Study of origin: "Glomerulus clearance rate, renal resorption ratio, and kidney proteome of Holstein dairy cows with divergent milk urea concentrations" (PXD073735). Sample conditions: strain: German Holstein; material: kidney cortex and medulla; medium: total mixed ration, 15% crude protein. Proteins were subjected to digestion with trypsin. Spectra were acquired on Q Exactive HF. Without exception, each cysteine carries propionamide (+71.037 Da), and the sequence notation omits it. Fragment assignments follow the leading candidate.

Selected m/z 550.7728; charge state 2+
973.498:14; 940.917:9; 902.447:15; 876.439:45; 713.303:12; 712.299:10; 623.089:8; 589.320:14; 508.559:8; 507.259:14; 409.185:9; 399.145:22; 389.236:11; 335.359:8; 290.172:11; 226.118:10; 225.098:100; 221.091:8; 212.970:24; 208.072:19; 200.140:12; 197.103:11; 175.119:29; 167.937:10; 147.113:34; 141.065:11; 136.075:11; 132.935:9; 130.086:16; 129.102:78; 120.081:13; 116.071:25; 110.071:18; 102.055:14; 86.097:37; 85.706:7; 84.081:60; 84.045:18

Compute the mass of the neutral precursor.
In daltons, 1099.531, from (m/z − 1.00728) × 2.

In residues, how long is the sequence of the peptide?
9 residues long.

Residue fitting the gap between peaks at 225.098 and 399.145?
With a residue mass of 174.046, cysteine (C) with propionamide matches the gap of 174.047.

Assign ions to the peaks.
y1 147.113, y2 290.172, y3 389.236, y5 589.320, y7 876.439, y8(2+) 507.259, b2 225.098, b3 399.145, b6 712.299, y1-18 129.102, y1-17 130.086, a2 197.103, immonium E-18 84.045, immonium K-17 84.081, immonium L/I 86.097, immonium E 102.055, immonium H 110.071

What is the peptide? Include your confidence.
SHCIAEVE[+14.0157]K, 90%

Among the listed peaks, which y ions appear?
y1, y2, y3, y5, y7 and y8.

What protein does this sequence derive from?
Albumin (ALB, P02769), residues 310 to 318.